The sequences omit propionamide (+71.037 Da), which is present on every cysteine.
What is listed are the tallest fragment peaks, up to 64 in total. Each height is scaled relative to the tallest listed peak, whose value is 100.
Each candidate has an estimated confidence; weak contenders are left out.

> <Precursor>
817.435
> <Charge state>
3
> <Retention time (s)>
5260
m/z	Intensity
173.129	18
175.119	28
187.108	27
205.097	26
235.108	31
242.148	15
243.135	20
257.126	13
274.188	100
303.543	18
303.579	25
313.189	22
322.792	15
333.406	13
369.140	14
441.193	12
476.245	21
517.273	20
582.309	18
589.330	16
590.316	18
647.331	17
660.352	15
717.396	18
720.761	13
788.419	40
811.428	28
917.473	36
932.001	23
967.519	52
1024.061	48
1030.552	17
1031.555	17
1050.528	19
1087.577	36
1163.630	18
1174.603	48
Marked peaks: none
Likeliest peptide: no confident match

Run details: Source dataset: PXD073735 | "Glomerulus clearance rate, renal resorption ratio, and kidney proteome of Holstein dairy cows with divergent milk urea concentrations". Sample organism: Bos taurus. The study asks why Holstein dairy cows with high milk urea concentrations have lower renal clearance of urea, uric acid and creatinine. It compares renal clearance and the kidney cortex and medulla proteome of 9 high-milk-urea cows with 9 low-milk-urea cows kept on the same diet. Sample conditions: strain: German Holstein; material: kidney cortex and medulla; medium: total mixed ration, 15% crude protein. The protease used was trypsin. Instrument = Q Exactive HF.